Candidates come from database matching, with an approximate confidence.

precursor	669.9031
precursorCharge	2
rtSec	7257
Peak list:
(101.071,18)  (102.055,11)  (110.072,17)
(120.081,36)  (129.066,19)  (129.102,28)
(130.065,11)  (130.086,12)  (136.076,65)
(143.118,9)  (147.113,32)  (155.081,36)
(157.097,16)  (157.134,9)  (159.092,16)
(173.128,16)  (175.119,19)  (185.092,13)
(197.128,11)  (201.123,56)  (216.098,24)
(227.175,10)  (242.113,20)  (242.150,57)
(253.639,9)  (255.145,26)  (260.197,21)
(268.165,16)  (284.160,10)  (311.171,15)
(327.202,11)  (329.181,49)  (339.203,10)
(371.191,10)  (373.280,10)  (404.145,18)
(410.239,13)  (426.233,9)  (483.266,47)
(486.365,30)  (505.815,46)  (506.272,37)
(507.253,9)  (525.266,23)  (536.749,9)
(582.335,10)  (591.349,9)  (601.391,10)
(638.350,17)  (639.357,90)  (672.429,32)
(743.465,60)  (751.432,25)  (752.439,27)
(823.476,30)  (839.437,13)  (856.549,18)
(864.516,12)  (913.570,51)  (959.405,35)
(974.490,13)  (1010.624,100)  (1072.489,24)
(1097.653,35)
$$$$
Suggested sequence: GAISPGLAADLLLK
ID confidence: 0.99
Modifications: none
Elemental formula: C61H107N15O18
Monoisotopic mass: 1337.7919 Da
Precursor mass error: -0.2 ppm
Explained intensity: 46%
Cleavages seen: 12 of 13
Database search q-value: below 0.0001
Measured neutral mass: 1337.792 Da
Fragment matches: {"101.071": "a2", "129.066": "b2", "129.102": "y1-H2O", "130.086": "y1-NH3", "147.113": "y1", "242.113": "SPG internal", "242.150": "b3", "260.197": "y2", "268.165": "PGL internal", "311.171": "b4-H2O", "329.181": "b4", "339.203": "PGLA internal", "371.191": "LAAD internal", "373.280": "y3", "410.239": "PGLAA internal", "426.233": "b5", "486.365": "y4", "505.815": "y10^2+", "525.266": "PGLAAD internal", "601.391": "y5", "672.429": "y6", "743.465": "y7", "856.549": "y8", "913.570": "y9", "1010.624": "y10", "1097.653": "y11"}

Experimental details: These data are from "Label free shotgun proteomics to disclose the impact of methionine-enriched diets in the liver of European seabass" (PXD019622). The sample analysed here came from Dicentrarchus labrax. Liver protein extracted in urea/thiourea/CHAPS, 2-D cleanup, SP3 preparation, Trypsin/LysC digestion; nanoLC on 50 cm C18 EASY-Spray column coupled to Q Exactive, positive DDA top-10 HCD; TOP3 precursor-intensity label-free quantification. Conditions of this sample: material: liver; time: 85 days of feeding. The protease here was trypsin. Data were collected on Q Exactive.